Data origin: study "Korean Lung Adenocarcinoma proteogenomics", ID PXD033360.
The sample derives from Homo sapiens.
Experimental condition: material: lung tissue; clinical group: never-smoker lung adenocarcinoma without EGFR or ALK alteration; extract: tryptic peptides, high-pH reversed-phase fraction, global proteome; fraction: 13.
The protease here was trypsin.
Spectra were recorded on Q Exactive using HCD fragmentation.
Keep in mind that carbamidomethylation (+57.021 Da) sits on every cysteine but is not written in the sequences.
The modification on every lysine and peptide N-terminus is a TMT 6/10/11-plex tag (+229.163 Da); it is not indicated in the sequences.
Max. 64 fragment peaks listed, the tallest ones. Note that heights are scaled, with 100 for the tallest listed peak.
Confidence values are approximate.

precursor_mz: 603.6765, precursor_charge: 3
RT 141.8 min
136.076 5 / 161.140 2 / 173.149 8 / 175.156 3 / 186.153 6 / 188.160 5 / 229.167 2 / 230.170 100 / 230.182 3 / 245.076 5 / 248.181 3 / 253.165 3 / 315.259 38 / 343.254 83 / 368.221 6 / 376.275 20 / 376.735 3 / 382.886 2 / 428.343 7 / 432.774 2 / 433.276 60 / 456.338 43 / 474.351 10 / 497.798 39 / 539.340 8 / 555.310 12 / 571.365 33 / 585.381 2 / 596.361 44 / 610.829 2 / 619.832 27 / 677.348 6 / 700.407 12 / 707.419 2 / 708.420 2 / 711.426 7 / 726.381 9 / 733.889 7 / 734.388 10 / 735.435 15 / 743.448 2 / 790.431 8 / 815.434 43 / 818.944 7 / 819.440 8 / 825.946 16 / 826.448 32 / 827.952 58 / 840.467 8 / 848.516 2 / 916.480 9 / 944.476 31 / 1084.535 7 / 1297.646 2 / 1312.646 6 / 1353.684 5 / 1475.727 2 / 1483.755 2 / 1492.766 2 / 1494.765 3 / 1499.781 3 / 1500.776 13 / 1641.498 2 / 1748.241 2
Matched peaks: 136.076 imm Y, 230.170 intact tag, 245.076 internal DE, 315.259 a1, 343.254 b1, 368.221 y4-NH3++, 376.275 y1, 376.735 y4++, 428.343 a2, 433.276 y5++, 456.338 b2, 497.798 y6++, 539.340 y2, 555.310 y7++, 571.365 b3, 596.361 y3, 610.829 y8-H2O++, 619.832 y8++, 677.348 y9++, 700.407 b4, 733.889 y10++, 734.388 y10++ isotope, 735.435 y4-NH3, 815.434 b5, 848.516 y5-NH3, 916.480 a6, 944.476 b6, 1353.684 y9
Match: LLDEDEIRGYK
Reliability: 99%
Modified residues: only the fixed ones
Intensity explained: 73%